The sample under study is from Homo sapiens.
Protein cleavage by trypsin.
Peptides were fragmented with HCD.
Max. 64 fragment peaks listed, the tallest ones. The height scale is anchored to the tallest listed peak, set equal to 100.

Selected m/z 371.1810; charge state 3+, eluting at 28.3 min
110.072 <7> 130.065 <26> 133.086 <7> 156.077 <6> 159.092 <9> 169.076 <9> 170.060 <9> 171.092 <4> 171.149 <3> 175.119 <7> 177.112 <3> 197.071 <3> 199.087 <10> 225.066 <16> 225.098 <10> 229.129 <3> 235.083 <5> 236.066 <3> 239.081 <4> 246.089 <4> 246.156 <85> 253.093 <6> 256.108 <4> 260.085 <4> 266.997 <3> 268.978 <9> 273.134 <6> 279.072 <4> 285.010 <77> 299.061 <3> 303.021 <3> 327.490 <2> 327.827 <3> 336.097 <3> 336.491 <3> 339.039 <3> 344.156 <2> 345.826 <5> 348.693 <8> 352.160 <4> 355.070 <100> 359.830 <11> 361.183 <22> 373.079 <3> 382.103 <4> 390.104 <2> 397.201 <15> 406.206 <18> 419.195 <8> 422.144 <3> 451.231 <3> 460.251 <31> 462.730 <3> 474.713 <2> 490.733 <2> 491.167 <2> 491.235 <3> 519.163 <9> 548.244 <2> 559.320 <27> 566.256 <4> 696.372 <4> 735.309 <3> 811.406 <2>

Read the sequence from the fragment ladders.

From precursor m/z 371.1810 and charge 3+, the neutral mass comes to 1110.521 Da.

Reading from the C-terminal end, the y series starts at water plus a proton (19.018):
y1 175.119: +156.101 = R
y2 246.156: +71.037 = A
y3 361.183: +115.027 = D
y4 460.251: +99.068 = V
y5 559.320: +99.069 = V
y6 696.372: +137.052 = H
y7 811.406: +115.034 = a mass that would fit D
What remains between the final y ion and the whole peptide (MH+)? 300.12 = maybe H + Y, or N + W; order not shown

That gives (300.12 Da)(115.034 Da)HVVDAR; these steps do not settle the rest.

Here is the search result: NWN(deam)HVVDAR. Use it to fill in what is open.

NW accounts for the 300.12 gap (calc. 300.122).
N(deam) accounts for the 115.034 gap (calc. 115.027).
Its calculated mass is 1110.521 Da, and the precursor gives 1110.521.

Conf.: 98%
Fragment annotation: 110.072 immonium H, 159.092 immonium W, 175.119 y1, 229.129 y2-NH3, 246.156 y2, 273.134 a2, 344.156 y3-NH3, 348.693 y6++, 352.160 int(N(deam)HV), 361.183 y3, 397.201 y7-H2O++, 406.206 y7++, 451.231 int(N(deam)HVV), 460.251 y4, 490.733 y8-NH3++, 491.235 y8-NH3++ isotope, 559.320 y5, 696.372 y6, 811.406 y7